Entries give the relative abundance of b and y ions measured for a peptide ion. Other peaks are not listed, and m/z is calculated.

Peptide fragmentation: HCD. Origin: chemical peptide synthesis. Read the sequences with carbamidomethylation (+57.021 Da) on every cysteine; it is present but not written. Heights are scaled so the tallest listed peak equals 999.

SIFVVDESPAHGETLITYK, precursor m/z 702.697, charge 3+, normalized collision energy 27
147.113 66 y1
201.123 182 b2
310.176 61 y2
348.192 149 b3
411.224 88 y3
447.260 102 b4
524.308 34 y4
531.285 18 y9++
546.329 18 b5
615.330 121 y11++
658.846 125 y12++
661.356 25 b6
723.367 118 y13++
780.881 512 y14++
830.415 999 y15++
879.949 394 y16++
924.504 75 y8
953.483 326 y17++
1061.563 44 y9
1229.652 53 y11

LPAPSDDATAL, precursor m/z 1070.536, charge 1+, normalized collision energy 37
132.102 30 y1
203.139 80 y2
211.144 999 b2
282.181 425 b3
304.187 53 y3
379.234 105 b4
466.266 71 b5
581.293 111 b6
696.320 229 b7
767.357 47 b8
789.362 366 y8
860.400 67 y9
939.442 44 b10
957.452 66 y10

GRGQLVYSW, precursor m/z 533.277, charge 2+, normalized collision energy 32
205.097 999 y1
214.130 26 b2
292.129 834 y2
399.210 71 b4
431.233 39 b8++
455.193 44 y3
512.294 343 b5
611.362 949 b6
774.426 837 b7
861.458 525 b8

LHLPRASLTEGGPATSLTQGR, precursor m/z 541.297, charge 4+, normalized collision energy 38
175.119 246 y1
232.140 113 y2
251.150 805 b2
360.199 252 y3
364.234 376 b3
461.247 999 y4
495.298 122 b9++
559.819 143 b10++
574.331 455 y5
588.330 227 b11++
616.841 759 b12++
644.350 60 b19+++
661.363 543 y6
665.367 109 b13++
700.886 58 b14++
762.410 285 y7
833.448 129 y8
1118.632 46 b10
1232.675 208 b12

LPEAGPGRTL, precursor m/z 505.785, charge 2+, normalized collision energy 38
132.102 9 y1
211.144 122 b2
233.150 18 y2
272.166 57 y5++
300.677 31 y6++
340.187 67 b3
389.251 15 y3
389.714 2 b8++
400.717 2 y8++
411.224 21 b4
440.238 71 b9++
446.272 54 y4
449.243 256 y9++
468.245 5 b5
543.325 276 y5
600.346 514 y6
671.383 999 y7
800.426 632 y8
879.468 5 b9
897.479 145 y9

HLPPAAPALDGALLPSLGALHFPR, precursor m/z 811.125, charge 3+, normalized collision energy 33
175.119 29 y1
251.150 449 b2
272.172 89 y2
278.653 16 y4++
342.695 53 b7++
378.214 82 b8++
399.224 28 y7++
419.240 75 y3
434.756 101 b9++
455.767 47 y8++
492.269 45 b10++
499.283 39 y9++
516.293 13 b5
520.780 307 b11++
547.809 404 y10++
556.298 267 b12++
556.299 267 y4
587.330 219 b6
604.351 94 y11++
612.840 30 b13++
669.382 65 b14++
669.383 65 y5
740.420 33 y6
755.420 100 b8
797.442 245 y7
868.504 26 b9
910.526 77 y8
923.023 30 y18++
958.541 16 y19++
983.531 21 b10
997.558 86 y9
1040.552 67 b11
1042.586 37 y21++
1091.113 400 y22++
1094.611 999 y10
1111.589 233 b12
1207.695 107 y11
1224.674 139 b13
1320.779 41 y12
1337.758 81 b14
1448.837 38 y14
1563.864 19 y15
1845.038 11 y18

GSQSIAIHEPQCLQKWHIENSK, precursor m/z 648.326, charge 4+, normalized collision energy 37
145.061 305 b2
147.113 510 y1
234.145 302 y2
273.119 115 b3
348.188 335 y3
360.151 116 b4
457.230 95 y7++
477.230 480 y4
556.616 104 y13+++
590.314 439 y5
645.316 247 y15+++
705.358 103 b18+++
721.864 223 y11++
727.373 542 y6
744.385 116 y18+++
773.395 531 y19+++
786.387 117 b20+++
834.420 999 y13++
913.453 375 y7
967.471 217 y15++
1041.548 192 y8
1169.606 113 y9
1667.832 133 y13

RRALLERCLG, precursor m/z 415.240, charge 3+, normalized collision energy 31
157.108 278 b2++
189.123 203 y2
192.627 140 b3++
305.711 137 b5++
370.232 464 b6++
448.283 694 b7++
505.255 389 y4
528.298 63 b8++
544.306 62 y9++
634.298 999 y5
747.382 669 y6
860.466 310 y7
931.503 361 y8

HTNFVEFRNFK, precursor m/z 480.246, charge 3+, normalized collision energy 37
147.113 386 y1
239.114 682 b2
294.181 161 y2
353.157 605 b3
356.200 231 y5++
408.224 140 y3
420.722 44 y6++
470.256 108 y7++
500.225 813 b4
516.257 87 b8++
543.790 48 y8++
564.325 125 y4
573.278 82 b9++
599.294 95 b5
600.812 26 y9++
646.812 44 b10++
651.336 36 y10++
711.394 666 y5
728.336 45 b6
840.436 999 y6
939.505 396 y7
1086.573 143 y8

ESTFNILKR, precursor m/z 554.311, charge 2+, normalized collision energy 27
175.119 416 y1
217.082 161 b2
303.214 349 y2
318.130 127 b3
322.216 89 y5++
395.750 277 y6++
416.298 681 y3
446.274 907 y7++
465.198 46 b4
489.790 753 y8++
529.382 473 y4
579.241 55 b5
643.425 999 y5
692.325 80 b6
790.493 599 y6
805.409 35 b7
891.541 409 y7
933.504 13 b8
978.573 76 y8

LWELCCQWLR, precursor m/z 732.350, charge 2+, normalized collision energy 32
175.119 187 y1
288.203 122 y2
300.171 537 b2
429.213 254 b3
461.705 28 y6++
474.282 110 y3
542.297 23 b4
602.341 93 y4
675.808 48 y9++
702.328 14 b5
762.372 270 y5
922.402 602 y6
990.417 15 b7
1035.486 637 y7
1164.529 999 y8
1350.608 44 y9